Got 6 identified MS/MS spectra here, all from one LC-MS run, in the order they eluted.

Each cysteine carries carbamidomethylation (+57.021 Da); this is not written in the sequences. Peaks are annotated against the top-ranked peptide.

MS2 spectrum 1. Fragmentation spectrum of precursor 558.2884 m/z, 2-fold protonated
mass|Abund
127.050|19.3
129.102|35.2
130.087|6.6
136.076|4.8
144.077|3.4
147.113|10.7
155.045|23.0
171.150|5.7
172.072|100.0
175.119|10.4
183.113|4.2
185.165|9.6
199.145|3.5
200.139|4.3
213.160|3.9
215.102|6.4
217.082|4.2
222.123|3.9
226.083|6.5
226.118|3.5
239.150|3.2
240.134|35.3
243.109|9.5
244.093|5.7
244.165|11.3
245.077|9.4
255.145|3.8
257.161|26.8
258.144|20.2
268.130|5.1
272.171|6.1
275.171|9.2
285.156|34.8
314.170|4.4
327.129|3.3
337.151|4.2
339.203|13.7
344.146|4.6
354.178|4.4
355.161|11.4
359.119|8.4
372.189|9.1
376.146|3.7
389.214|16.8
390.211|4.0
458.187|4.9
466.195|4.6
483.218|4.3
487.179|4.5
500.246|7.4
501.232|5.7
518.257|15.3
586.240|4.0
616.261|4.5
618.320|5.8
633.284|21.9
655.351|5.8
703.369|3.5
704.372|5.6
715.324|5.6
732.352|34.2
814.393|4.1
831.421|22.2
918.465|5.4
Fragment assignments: 147.113: y1; 275.171: y2; 389.214: y3; 518.257: y4; 633.284: y5; 732.352: y6; 831.421: y7; 172.072: b2; 285.156: b3; 129.102: y1-H2O; 130.087: y1-NH3; 258.144: y2-NH3; 372.189: y3-NH3; 500.246: y4-H2O; 501.232: y4-NH3; 616.261: y5-NH3; 715.324: y6-NH3; 814.393: y7-NH3; 155.045: b2-NH3; 268.130: b3-NH3; 144.077: a2; 257.161: a3; 171.150: internal VV-CO; 185.165: internal IV-CO; 199.145: internal VV; 213.160: internal IV; 215.102: internal VD; 217.082: internal DE-CO; 226.083: internal EN-H2O; 243.109: internal NQ; 244.093: internal EN; 245.077: internal DE; 314.170: internal VVD; 344.146: internal VDE; 359.119: internal DEN; 458.187: internal VDEN; 487.179: internal DENQ
Putative peptide: GNIVVDENQK
ID confidence: secure, 99%
Formula: C46H78N14O18; Monoisotopic mass: 1114.5619 Da; Mass error: +0.4 ppm; Backbone bonds with an ion: 8 of 9; Taxon: Treponema denticola

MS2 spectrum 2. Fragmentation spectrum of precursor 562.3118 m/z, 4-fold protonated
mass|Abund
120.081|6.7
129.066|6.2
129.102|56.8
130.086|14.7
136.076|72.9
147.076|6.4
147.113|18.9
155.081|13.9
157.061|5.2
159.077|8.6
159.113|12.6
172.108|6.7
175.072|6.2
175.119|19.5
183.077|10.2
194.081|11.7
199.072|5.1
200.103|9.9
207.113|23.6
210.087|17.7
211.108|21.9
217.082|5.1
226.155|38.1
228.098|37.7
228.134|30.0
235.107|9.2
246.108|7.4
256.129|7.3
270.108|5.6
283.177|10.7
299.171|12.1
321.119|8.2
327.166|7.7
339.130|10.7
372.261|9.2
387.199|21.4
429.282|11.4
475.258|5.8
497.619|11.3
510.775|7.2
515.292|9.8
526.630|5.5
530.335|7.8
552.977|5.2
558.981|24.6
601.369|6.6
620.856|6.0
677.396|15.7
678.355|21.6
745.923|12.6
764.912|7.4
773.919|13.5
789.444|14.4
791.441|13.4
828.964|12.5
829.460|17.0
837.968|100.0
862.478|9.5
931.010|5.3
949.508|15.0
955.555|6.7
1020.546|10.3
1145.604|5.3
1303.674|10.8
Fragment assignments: 147.113: y1; 372.261: y3; 429.282: y4; 530.335: y5; 601.369: y6; 955.555: y10; 620.856: y12++; 677.396: y13++; 745.923: y14++; 497.619: y14+++; 789.444: y15++; 526.630: y15+++; 837.968: y16++; 558.981: y16+++; 931.010: y18++; 228.134: b2; 299.171: b3; 129.102: y1-H2O; 130.086: y1-NH3; 828.964: y16-H2O++; 829.460: y16-NH3++; 211.108: b2-NH3; 228.098: internal ASS-H2O; 246.108: internal ASS; 256.129: internal PSA; 283.177: internal GPK; 327.166: internal ATGP
Putative peptide: VQASSVPSHLERPSAVATGPKK
ID confidence: secure, 99%
Formula: C97H164N30O31; Monoisotopic mass: 2245.2179 Da; Mass error: +0.1 ppm; Backbone bonds with an ion: 14 of 21; Taxon: Treponema denticola

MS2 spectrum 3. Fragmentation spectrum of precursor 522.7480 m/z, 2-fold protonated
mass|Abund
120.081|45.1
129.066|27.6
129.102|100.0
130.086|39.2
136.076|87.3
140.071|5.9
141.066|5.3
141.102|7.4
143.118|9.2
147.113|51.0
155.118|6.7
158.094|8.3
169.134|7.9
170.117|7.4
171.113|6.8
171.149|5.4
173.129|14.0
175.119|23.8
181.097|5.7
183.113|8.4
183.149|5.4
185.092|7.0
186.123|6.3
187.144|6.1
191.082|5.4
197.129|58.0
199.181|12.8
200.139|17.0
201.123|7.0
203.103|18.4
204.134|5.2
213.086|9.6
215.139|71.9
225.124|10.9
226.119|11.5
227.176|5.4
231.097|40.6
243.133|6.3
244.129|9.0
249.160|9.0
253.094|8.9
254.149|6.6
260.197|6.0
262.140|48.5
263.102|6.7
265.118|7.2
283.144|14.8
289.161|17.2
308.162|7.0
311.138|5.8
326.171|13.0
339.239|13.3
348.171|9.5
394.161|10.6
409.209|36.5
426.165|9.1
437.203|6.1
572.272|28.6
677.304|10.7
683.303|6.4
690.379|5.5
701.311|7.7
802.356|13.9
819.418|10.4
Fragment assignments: 147.113: y1; 262.140: y2; 409.209: y3; 572.272: y4; 701.311: y5; 802.356: y6; 243.133: b2; 129.102: y1-H2O; 130.086: y1-NH3; 244.129: y2-H2O; 683.303: y5-H2O; 225.124: b2-H2O; 326.171: b3-H2O; 215.139: a2; 203.103: internal TE-CO; 213.086: internal TE-H2O; 231.097: internal TE; 263.102: internal FD; 283.144: internal YF-CO; 311.138: internal YF; 394.161: internal TEY; 426.165: internal YFD; 120.081: F immonium; 136.076: Y immonium
Putative peptide: EITEYFDK
ID confidence: secure, 99%
Formula: C48H69N9O17; Monoisotopic mass: 1043.4811 Da; Mass error: +0.3 ppm; Backbone bonds with an ion: 6 of 7; Taxon: Treponema denticola

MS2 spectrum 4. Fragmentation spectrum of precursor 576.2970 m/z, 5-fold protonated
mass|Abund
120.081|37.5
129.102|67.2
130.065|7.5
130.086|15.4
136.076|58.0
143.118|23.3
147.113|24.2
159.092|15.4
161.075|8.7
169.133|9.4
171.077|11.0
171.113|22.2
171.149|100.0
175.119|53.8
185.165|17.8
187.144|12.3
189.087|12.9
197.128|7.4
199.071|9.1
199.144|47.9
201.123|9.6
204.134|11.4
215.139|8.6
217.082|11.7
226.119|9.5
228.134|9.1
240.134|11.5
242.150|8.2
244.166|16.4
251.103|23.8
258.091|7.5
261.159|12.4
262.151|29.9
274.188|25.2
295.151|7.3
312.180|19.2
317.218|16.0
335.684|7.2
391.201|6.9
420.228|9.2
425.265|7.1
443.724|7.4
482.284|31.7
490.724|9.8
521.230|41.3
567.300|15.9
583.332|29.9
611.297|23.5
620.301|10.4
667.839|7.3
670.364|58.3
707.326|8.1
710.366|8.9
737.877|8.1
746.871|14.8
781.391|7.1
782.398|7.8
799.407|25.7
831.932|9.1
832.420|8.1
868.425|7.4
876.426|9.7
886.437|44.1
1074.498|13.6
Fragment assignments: 175.119: y1; 312.180: y2; 425.265: y3; 482.284: y4; 583.332: y5; 670.364: y6; 335.684: y6++; 799.407: y7; 886.437: y8; 443.724: y8++; 1074.498: y10; 567.300: y16+++; 199.144: b2; 710.366: b13++; 295.151: y2-NH3; 781.391: y7-H2O; 391.201: y7-H2O++; 868.425: y8-H2O; 171.149: a2; 143.118: internal VA-CO; 171.077: internal ST-H2O; 171.113: internal VA; 187.144: internal IT-CO; 189.087: internal ST; 197.128: internal IT-H2O; 199.071: internal SE-H2O; 215.139: internal IT; 217.082: internal SE; 228.134: internal GIG; 242.150: internal LQ
Putative peptide: VVVAEKNDEGHLQITGIGMSESTGIHR
ID confidence: probable, 90%
Formula: C121H201N37O42S; Monoisotopic mass: 2876.4451 Da; Mass error: +1.2 ppm; Backbone bonds with an ion: 12 of 26; Taxon: Treponema denticola

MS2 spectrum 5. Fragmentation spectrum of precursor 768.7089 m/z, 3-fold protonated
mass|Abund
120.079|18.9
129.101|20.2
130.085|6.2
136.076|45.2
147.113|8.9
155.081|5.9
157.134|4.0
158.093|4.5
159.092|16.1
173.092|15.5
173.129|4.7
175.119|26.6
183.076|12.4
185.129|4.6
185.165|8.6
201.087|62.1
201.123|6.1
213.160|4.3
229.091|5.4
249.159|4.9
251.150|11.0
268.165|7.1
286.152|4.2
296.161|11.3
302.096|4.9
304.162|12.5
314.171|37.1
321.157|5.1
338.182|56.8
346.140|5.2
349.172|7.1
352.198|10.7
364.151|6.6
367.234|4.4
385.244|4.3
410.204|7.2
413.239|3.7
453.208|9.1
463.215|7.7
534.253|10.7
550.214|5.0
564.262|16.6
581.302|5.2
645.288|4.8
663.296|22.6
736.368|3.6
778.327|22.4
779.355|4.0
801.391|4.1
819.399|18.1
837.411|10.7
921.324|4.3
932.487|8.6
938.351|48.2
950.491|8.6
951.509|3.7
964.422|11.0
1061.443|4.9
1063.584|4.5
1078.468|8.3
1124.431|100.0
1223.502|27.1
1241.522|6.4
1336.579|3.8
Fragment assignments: 147.113: y1; 349.172: y3; 463.215: y4; 564.262: y5; 964.422: y9; 1078.468: y10; 1241.522: y11; 251.150: b2; 352.198: b3; 736.368: b7; 837.411: b8; 950.491: b9; 1063.584: b10; 129.101: y1-H2O; 130.085: y1-NH3; 1061.443: y10-NH3; 819.399: b8-H2O; 410.204: b8-H2O++; 932.487: b9-H2O; 302.096: internal GED; 385.244: internal GTIL; 136.076: Y immonium
Putative peptide: LHTPTEGTILYNGEDVTNSDK
ID confidence: probable, 90%
Formula: C98H154N26O38; Monoisotopic mass: 2303.0917 Da; Mass error: +5.7 ppm; Backbone bonds with an ion: 12 of 20; Taxon: Treponema denticola
Another precursor seems to contribute: EALVWCDETEER (2+), giving 175.119: y1; 201.087: b2; 304.162: y2; 314.171: b3; 413.239: b4; 534.253: y4; 663.296: y5; 938.351: y7; 1124.431: y8; 1223.502: y9; 1336.579: y10

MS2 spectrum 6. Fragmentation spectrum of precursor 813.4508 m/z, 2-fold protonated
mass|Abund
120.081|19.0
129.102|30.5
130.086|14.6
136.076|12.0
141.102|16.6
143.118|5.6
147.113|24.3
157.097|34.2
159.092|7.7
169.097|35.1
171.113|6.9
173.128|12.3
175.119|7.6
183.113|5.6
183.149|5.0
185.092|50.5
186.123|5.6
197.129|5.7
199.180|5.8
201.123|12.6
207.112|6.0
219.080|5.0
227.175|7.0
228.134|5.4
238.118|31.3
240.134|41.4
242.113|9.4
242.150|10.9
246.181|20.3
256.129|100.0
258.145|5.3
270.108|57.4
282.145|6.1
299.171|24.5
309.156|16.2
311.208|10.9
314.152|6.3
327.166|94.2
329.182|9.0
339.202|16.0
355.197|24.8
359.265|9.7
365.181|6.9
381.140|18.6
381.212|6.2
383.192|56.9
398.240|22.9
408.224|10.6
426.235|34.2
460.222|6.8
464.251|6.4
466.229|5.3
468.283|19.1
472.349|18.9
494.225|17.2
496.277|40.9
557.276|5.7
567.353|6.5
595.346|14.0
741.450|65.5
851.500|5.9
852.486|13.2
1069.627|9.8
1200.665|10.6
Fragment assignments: 147.113: y1; 246.181: y2; 359.265: y3; 472.349: y4; 741.450: y7; 1069.627: y10; 1200.665: y11; 185.092: b2; 256.129: b3; 327.166: b4; 426.235: b5; 557.276: b6; 129.102: y1-H2O; 130.086: y1-NH3; 851.500: y8-H2O; 852.486: y8-NH3; 238.118: b3-H2O; 309.156: b4-H2O; 408.224: b5-H2O; 157.097: a2; 228.134: a3; 299.171: a4; 398.240: a5; 141.102: internal PA-CO; 143.118: internal AV-CO; 169.097: internal PA; 171.113: internal AV; 173.128: internal SL-CO; 183.113: internal SL-H2O; 199.180: internal LI-CO; 201.123: internal SL; 219.080: internal MS; 227.175: internal LI; 240.134: internal PAA; 242.150: internal LQ; 270.108: internal PGD; 329.182: internal SLQ; 339.202: internal LQP; 383.192: internal PGDL; 460.222: internal MSLQ; 496.277: internal PGDLI; 595.346: internal PGDLIV
Putative peptide: SPAAVMSLQPGDLIVK
ID confidence: secure, 99%
Formula: C72H124N18O22S; Monoisotopic mass: 1624.8858 Da; Mass error: +0.7 ppm; Backbone bonds with an ion: 10 of 15; Taxon: Treponema denticola

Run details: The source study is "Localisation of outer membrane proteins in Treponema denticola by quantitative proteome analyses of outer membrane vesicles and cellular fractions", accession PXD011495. In terms of species, the sample is from Treponema denticola ATCC 35405. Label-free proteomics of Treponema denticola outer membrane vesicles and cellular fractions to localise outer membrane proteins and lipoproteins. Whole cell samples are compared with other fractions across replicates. SDS-PAGE for 6 min, in-gel trypsin digestion, Orbitrap (Q Exactive) LC-MS/MS, label-free quantification with MaxQuant. The sample: strain: ATCC 35405. Protease used: trypsin. Run on Q Exactive.